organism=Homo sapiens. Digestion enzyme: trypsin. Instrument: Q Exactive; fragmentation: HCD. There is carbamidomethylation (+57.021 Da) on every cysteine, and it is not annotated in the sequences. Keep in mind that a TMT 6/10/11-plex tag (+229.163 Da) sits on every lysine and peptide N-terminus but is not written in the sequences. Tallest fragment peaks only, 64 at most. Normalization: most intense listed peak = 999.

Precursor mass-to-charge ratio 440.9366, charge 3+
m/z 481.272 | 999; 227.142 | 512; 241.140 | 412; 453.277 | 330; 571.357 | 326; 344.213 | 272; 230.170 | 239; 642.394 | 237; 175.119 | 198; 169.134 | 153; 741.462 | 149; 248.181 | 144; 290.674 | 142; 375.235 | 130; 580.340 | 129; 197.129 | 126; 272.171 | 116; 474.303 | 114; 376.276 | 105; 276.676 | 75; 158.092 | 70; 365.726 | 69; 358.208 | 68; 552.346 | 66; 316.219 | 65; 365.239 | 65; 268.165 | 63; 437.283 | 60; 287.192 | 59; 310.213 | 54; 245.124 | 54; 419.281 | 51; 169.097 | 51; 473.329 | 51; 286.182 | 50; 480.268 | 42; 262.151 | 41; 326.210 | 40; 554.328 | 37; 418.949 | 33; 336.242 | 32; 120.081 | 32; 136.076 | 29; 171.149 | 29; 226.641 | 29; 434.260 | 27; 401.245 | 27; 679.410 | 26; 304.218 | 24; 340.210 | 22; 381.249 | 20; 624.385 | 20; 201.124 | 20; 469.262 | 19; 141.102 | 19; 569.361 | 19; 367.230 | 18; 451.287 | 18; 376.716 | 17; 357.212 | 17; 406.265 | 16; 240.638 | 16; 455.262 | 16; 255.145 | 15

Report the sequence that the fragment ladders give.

Neutral mass 1319.788 Da (precursor m/z 440.9366, 3+).

y ladder, starting at 19.018 for water plus a proton, read from the C-terminus:
y1 175.119: +156.101 = R
y2 262.151: +87.032 = S
y3 375.235: +113.084 = L/I
y4 474.303: +99.068 = V
y5 571.357: +97.054 = P
y6 642.394: +71.037 = A
y7 741.462: +99.068 = V
The whole peptide (MH+) lies 579.33 above the last y ion, matching an open gap

b series, N-terminal end first, starting from the mass of a proton (1.007):
b1 287.192: +286.185 = G with the terminal +229.16
b2 344.213: +57.021 = G
b3 481.272: +137.059 = H
b4 580.340: +99.068 = V
b5 679.410: +99.070 = V

The matching sequence is GGHVVAPVLSR, which has a calculated mass of 1319.788 Da. The mass differences alone cannot distinguish L from I.

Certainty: firm, 99%
Ions assigned: 175.119: y1; 262.151: y2; 375.235: y3; 474.303: y4; 571.357: y5; 286.182: y5++; 642.394: y6; 741.462: y7; 287.192: b1; 344.213: b2; 481.272: b3; 241.140: b3++; 580.340: b4; 290.674: b4++; 679.410: b5; 340.210: b5++; 158.092: y1-NH3; 245.124: y2-NH3; 358.208: y3-NH3; 554.328: y5-NH3; 624.385: y6-H2O; 316.219: a2; 453.277: a3; 552.346: a4; 141.102: internal AP-CO; 169.097: internal AP; 169.134: internal PV-CO; 197.129: internal PV; 201.124: internal LS; 268.165: internal VAP; 310.213: internal PVL; 381.249: internal APVL; 230.170: whole tag